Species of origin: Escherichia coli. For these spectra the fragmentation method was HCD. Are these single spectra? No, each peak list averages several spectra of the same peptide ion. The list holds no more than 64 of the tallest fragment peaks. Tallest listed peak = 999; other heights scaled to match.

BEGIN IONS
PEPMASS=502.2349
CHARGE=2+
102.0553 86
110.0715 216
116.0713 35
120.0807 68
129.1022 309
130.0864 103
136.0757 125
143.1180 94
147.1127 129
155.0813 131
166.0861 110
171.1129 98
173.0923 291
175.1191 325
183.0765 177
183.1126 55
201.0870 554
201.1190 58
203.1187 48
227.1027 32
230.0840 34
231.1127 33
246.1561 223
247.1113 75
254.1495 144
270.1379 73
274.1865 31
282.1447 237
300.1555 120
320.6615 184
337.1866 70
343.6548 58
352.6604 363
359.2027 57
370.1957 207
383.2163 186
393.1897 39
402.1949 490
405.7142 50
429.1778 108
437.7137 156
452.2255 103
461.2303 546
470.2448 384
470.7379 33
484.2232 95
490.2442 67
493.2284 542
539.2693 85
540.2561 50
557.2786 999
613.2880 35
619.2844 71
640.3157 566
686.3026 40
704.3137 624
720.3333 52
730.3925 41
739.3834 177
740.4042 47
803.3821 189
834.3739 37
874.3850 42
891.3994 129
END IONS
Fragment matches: 175.1191 -> y1 +R; 246.1561 -> y2 +A; 383.2163 -> y3 +H; 470.2448 -> y4 +S; 557.2786 -> y5 +S; 704.3137 -> y6 +M[+15.9949]; 352.6604 -> y6 2+; 803.3821 -> y7 +V; 402.1949 -> y7 2+; 437.7137 -> y8 2+ +A; 201.0870 -> b2 +EA; 300.1555 -> b3 +V; 539.2693 -> y5-H2O; 540.2561 -> y5-NH3; 270.1379 -> y5-H2O 2+; 640.3157 -> y6-CH4SO; 686.3026 -> y6-H2O; 320.6615 -> y6-CH4SO 2+; 343.6548 -> y6-H2O 2+; 739.3834 -> y7-CH4SO; 370.1957 -> y7-CH4SO 2+; 393.1897 -> y7-H2O 2+; 405.7142 -> y8-CH4SO 2+; 183.0765 -> b2-H2O; 282.1447 -> b3-H2O; 429.1778 -> b4-H2O; 102.0553 -> a1; 173.0923 -> a2; 493.2284 -> p-H2O 2+; 143.1180 -> internal AV-CO; 171.1129 -> internal AV; 247.1113 -> internal VM[+15.9949]; 110.0715 -> immonium H
ID: EAVM[+15.9949]SSHAR
Confidence in the match: 99%
Alternatives: none
Formula: C39H66N14O15S
Monoisotopic mass: 1002.4553 Da
Bond coverage: 8 of 8
Order not shown by the fragments: none